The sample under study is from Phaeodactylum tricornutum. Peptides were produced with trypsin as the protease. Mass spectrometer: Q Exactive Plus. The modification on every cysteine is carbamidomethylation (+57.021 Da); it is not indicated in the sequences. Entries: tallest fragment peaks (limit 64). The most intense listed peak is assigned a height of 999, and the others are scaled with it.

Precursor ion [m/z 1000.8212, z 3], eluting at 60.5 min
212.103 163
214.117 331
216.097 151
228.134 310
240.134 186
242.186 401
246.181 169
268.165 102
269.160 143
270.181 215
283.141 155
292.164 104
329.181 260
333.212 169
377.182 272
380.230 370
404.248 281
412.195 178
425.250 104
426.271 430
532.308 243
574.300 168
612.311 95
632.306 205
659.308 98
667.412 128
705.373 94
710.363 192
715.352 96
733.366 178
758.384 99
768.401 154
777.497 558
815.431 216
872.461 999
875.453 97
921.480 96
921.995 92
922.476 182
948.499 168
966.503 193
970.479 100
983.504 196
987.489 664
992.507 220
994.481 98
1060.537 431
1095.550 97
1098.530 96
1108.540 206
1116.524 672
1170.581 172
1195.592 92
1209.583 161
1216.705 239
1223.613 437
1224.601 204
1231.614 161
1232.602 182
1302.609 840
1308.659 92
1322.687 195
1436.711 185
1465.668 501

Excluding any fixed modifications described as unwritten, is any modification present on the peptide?
Negative.

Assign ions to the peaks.
int. PN 212.103; int. VN 214.117; b3 228.134; y2 246.181; int. PNA 283.141; int. YK 292.164; b4 329.181; y3 333.212; int. YVN 377.182; y4 404.248; int. PWQ 412.195; y5 532.308; b12²⁺ 612.311; b7-H2O 632.306; int. PNAYVN 659.308; b15²⁺ 768.401; y7 815.431; y8 872.461; b9 875.453; y9 987.489; b11 1060.537; y10-H2O 1098.530; y10 1116.524; b12 1223.613; y11 1302.609; b13 1322.687; b14 1436.711; y12 1465.668

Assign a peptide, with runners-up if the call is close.
GAVTGTYKPNAYVNVYWEDGPWQASVK (confidence 0.99)

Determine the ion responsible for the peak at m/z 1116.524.
That's y10 at m/z 1116.524, in other words the last 10 residues (EDGPWQASVK), charge 1+.